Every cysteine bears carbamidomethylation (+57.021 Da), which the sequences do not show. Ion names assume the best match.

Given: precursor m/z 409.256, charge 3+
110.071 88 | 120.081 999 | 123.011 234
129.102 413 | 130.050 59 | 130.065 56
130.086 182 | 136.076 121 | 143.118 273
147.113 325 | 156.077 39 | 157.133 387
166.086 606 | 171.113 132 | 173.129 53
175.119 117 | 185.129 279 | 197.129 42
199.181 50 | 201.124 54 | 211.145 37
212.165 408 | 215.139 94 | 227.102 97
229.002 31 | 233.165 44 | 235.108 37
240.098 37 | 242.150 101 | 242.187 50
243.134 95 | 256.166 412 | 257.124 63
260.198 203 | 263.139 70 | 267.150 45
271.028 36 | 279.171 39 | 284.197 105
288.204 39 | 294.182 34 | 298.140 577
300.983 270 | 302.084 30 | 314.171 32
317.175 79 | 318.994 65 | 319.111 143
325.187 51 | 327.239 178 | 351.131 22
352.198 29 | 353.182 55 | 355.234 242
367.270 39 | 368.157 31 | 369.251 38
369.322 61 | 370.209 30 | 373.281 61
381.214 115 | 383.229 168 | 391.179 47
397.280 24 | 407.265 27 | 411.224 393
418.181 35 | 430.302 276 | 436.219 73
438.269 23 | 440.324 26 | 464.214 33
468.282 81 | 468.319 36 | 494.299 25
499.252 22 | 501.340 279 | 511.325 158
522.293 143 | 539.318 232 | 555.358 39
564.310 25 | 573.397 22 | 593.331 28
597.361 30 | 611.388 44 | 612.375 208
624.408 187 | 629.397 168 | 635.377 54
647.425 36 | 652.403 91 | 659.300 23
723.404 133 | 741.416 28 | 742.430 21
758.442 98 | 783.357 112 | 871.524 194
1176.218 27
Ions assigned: 129.10 is y1-H2O; 130.09 is y1-NH3; 147.11 is y1; 157.13 is a2; 185.13 is b2; 242.15 is internal-AGL; 242.19 is y2-H2O; 256.17 is b3; 257.12 is internal-QAG; 260.20 is y2; 284.20 is internal-LAV; 327.24 is a4; 355.23 is b4; 370.21 is internal-QAGL; 373.28 is y3; 397.28 is internal-LAVL; 430.30 is y4; 440.32 is a5; 468.32 is b5; 501.34 is y5; 597.36 is b6; 612.38 is y6-NH3; 629.40 is y6; 741.42 is y7-NH3; 758.44 is y7; 871.52 is y8
First choice: ALAVLEQAGLIK (99%)
PTMs: none; Formula: C56H100N14O16; Intensity explained: 35%; Cleavages seen: 10 of 11; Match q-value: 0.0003

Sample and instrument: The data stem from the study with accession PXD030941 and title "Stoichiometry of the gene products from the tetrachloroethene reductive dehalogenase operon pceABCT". Digestion of the proteins employed trypsin. Run on Orbitrap Exploris 480.